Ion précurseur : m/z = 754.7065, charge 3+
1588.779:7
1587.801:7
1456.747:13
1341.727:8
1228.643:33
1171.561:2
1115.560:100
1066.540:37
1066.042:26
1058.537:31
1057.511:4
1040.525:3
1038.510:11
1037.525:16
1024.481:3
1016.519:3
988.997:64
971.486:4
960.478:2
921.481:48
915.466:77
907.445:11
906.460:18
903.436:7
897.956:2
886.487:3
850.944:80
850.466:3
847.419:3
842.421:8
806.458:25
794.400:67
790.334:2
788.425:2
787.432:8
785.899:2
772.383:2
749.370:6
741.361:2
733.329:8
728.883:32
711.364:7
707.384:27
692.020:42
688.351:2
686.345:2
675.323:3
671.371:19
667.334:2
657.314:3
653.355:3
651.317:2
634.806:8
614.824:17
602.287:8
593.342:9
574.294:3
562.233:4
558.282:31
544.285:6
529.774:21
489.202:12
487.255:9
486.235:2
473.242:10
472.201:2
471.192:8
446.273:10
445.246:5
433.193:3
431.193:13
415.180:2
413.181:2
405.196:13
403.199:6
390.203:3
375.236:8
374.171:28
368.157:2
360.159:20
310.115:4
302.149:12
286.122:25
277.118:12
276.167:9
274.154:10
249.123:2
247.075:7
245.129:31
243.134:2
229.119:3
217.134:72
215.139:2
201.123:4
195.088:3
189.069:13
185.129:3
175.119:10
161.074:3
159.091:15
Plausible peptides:
  MGPFELMDLIGHDVNFAVTR - 99%
Modifications: none
Formula: C101H156N26O29S2
Matched intensity: 86%
Cleavages seen: 19 of 19
Taxon: Paracoccus denitrificans
Fragment matches:
a2+: 161.07
y1+: 175.12
b2+: 189.07
internal GH: 195.09
internal VT: 201.12
internal EL-CO: 215.14
internal PF-CO: 217.13
internal DL: 229.12
internal EL: 243.13
internal PF: 245.13
internal MD: 247.08
internal FE-CO: 249.12
y2+: 276.17
internal FE: 277.12
b3+: 286.12
internal GPF: 302.15
internal GHD: 310.12
internal LMD: 360.16
internal PFE: 374.17
y3+: 375.24
internal FEL: 390.20
a4+: 405.20
b4-H2O+: 415.18
internal GPFE: 431.19
b4+: 433.19
y4+: 446.27
internal LMDL: 473.24
internal PFEL: 487.26
internal ELMD: 489.20
y9++: 529.77
y10++: 558.28
b5+: 562.23
y5+: 593.34
y11++: 614.82
b6-H2O+: 657.31
y12++: 671.37
b6+: 675.32
y18+++: 692.02
y6+: 707.38
y13++: 728.88
y14++: 794.40
y7+: 806.46
y15-NH3++: 842.42
y15++: 850.94
y16-H2O++: 906.46
y16++: 915.47
y8+: 921.48
y17++: 989.00
y18++: 1037.53
y9-H2O+: 1040.53
y9+: 1058.54
y19++: 1066.04
y19++ iso1: 1066.54
y10+: 1115.56
y11+: 1228.64
y12+: 1341.73
y13+: 1456.75
y14+: 1587.80

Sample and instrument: The biological material was derived from Paracoccus denitrificans SD1. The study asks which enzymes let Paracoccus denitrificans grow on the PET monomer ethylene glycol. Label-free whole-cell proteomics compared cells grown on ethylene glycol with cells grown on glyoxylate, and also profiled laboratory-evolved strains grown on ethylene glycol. Recorded for this sample: material: cells. Proteolysis: trypsin. Peptides were fragmented with HCD and the spectra were recorded on Orbitrap Exploris 480.